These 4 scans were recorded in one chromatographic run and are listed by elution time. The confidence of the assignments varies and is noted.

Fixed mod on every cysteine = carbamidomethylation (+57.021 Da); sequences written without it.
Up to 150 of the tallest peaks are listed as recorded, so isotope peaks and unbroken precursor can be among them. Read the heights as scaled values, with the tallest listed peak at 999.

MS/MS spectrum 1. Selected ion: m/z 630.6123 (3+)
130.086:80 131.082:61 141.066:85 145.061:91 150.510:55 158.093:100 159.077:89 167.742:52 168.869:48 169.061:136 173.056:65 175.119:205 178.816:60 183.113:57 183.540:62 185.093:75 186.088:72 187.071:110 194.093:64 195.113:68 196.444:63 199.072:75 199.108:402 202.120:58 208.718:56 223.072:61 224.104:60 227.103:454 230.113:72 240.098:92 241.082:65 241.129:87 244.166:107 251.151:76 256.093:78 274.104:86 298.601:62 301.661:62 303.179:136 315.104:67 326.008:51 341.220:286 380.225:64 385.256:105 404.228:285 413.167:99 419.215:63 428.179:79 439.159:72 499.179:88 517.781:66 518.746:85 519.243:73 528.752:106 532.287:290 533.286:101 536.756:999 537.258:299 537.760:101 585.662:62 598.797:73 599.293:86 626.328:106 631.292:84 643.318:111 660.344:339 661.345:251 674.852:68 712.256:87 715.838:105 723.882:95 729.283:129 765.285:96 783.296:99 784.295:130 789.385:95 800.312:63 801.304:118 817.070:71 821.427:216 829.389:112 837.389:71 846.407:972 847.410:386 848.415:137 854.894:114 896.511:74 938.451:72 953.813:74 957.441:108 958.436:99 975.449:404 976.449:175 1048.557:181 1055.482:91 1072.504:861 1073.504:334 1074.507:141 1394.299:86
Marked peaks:
175.119	y1 +R
303.179	y2 +Q
404.228	y3 +T
532.287	y4 +Q
660.344	y5 +Q
789.385	y6 +E
846.407	y7 +G
975.449	y8 +E
1072.504	y9 +P
536.756	y9^2+
145.061	b2 +GS
158.093	y1-17
643.318	y5-17
829.389	y7-17
957.441	y8-18
1055.482	y9-17
729.283	b8-17
800.312	b9-17
131.082	int. SA-28
141.066	int. SA-18
159.077	int. SA
169.061	int. GE-18
173.056	int. DG
187.071	int. GE
199.108	int. PE-28
202.120	int. QT-28
227.103	int. PE
230.113	int. QT
256.093	int. GES-18
274.104	int. GES
413.167	int. PEGE
533.286	y4 isotope
537.258	y9^2+ isotope
537.760	y9^2+ 2nd isotope
661.345	y5 isotope
847.410	y7 isotope
848.415	y7 2nd isotope
958.436	y8-18 isotope
976.449	y8 isotope
1073.504	y9 isotope
1074.507	y9 2nd isotope
Assignment: GSRDGGESAPEGEQQTQR selected as M+1
Confidence: fairly high
Lower-ranked matches: none in contention
From protein: Y box binding protein 1 (YBX1, A0A671THS3) | Protein positions: 143-160

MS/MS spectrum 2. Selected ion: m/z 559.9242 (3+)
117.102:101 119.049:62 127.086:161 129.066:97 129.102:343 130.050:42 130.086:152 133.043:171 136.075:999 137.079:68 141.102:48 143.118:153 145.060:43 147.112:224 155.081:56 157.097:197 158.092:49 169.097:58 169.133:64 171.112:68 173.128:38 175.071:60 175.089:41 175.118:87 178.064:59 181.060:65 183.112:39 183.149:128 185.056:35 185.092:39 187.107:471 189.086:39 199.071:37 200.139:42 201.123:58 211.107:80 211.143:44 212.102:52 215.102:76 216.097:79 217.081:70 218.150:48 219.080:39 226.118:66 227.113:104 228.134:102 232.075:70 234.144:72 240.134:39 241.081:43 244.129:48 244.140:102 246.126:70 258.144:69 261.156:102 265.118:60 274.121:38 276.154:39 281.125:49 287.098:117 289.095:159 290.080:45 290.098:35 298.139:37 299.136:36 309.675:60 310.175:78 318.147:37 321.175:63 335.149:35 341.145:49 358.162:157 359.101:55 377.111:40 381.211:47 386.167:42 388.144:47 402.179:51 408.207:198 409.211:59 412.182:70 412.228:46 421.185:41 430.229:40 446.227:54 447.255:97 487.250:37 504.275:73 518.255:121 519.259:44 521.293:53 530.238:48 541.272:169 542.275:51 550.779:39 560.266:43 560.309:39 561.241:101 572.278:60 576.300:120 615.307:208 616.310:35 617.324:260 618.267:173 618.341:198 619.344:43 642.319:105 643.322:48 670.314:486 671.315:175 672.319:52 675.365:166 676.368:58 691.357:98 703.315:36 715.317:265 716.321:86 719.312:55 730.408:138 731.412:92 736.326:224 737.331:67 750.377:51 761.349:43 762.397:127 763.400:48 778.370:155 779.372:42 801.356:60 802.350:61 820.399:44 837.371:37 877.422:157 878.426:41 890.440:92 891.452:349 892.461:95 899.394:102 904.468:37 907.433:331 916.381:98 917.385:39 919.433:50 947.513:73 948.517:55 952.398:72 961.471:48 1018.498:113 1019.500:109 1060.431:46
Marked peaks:
147.112	y1 +K
261.156	y2 +N
447.255	y4 +SV
576.300	y5 +E
736.326	y6 +C
899.394	y7 +Y
430.229	b4
487.250	b5 +G
244.129	b5^2+
615.307	b6 +Q
778.370	b7 +Y
129.102	y1-18
130.086	y1-17
211.143	b2-17
761.349	b7-17
750.377	a7
359.101	int. CES-18
377.111	int. CES
388.144	int. DSGQ
133.043	immonium C(cam)
136.075	immonium Y
137.079	immonium Y isotope
616.310	b6 isotope
737.331	y6 isotope
779.372	b7 isotope
Assignment: KVDSGQYYCESVNK selected as M+1
Confidence: high
Lower-ranked matches: none in contention
Probably co-isolated: SRPAEEMDSGPISSSK, charge 3, m/z 559.93; its peaks: y2 234.144, b2 244.140, y3 321.175, y4 408.207, b4 412.228, y5 521.293, b5 541.272, y6 618.341, b6 670.314, y7 675.365, y8 762.397, b7 801.356, y9 877.422, b8 916.381, b10 1060.431

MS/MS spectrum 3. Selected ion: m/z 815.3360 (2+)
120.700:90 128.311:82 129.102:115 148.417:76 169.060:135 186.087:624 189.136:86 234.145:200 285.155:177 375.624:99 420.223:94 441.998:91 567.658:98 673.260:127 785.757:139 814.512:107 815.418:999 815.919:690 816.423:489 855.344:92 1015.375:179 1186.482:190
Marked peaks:
234.145	y2 +SK
855.344	y8
1015.375	y9 +C
673.260	y12^2+ +CGL
186.087	b2 +GQ
285.155	b3 +V
129.102	y1-18
169.060	b2-17
Assignment: GQVCGLCGNYDGN[Deamidated]SK
Confidence: medium
Lower-ranked matches: GQVCGLCGN[Deamidated]YDGNSK [very low]
Too few site-determining ions to place the modification firmly.

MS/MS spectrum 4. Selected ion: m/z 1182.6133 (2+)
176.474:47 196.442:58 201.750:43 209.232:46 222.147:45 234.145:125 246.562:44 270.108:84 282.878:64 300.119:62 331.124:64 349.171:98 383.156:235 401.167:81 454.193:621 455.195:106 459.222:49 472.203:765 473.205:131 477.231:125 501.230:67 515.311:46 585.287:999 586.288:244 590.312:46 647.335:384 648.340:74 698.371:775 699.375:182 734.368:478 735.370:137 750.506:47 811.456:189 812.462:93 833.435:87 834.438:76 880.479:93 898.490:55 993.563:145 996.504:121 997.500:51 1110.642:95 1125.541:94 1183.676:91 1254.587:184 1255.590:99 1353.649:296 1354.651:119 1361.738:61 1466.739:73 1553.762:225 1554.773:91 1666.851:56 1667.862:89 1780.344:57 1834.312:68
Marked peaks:
1353.649	y12
1553.762	y14 +IS
1666.851	y15 +L
698.371	b6
811.456	b7 +L
993.563	b9-18
699.375	b6 isotope
812.462	b7 isotope
1354.651	y12 isotope
1554.773	y14 isotope
1667.862	y15 isotope
Assignment: AEDLLRLISSVSTDIM[Oxidation]LMANR
Confidence: very low
Lower-ranked matches: none in contention

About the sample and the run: Species sampled: Sparus aurata. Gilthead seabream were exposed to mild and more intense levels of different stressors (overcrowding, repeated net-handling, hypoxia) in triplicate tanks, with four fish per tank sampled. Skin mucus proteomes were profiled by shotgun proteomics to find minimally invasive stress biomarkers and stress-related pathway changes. Experimental condition: material: skin mucus; treatment: hypoxia. Enzyme used for proteolysis: trypsin. Note that the instrument was Q Exactive.